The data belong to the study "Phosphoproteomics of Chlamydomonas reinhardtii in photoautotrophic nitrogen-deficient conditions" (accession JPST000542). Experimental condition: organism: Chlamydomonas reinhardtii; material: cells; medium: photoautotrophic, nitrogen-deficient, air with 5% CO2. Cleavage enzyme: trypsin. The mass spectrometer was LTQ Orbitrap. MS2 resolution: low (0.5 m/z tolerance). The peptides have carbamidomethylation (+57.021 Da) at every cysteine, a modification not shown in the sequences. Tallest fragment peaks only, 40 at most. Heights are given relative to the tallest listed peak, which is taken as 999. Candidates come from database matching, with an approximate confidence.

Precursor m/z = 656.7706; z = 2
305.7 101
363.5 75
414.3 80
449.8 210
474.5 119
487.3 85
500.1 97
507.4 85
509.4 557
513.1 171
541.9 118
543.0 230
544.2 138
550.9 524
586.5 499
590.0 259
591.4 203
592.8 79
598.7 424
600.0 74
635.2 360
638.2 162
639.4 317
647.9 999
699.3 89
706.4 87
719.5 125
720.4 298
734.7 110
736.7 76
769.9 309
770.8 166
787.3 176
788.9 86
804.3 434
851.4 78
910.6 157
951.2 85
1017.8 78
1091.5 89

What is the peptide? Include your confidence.
MDDT(+79.97)DLNPRR, 0.95

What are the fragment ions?
647.9,precursor-H2O²⁺
769.9,y6
543.0,b4
541.9,y4
951.2,y7

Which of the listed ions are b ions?
b4.

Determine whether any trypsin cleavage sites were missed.
Missed cleavages: 1; C-terminal to R9.